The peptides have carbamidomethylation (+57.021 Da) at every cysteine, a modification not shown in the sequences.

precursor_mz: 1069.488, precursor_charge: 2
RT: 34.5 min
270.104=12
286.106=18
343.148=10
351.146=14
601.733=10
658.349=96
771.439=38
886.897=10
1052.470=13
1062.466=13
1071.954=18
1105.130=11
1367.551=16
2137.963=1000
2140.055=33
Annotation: 658.35: y6 | 771.44: y7 +L | 1367.55: b12 | 886.90: b16-H2O++ | 2137.96: parent
First choice: PHDTSYSFDSTELPVNSNK [low, 60%]

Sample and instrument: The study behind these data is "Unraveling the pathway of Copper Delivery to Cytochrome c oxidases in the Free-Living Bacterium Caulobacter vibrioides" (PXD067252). Material from Caulobacter vibrioides NA1000 was analysed. Conditions of this sample: strain: NA1000; material: whole cells. Cleavage enzyme: trypsin. Spectrometer: timsTOF Pro.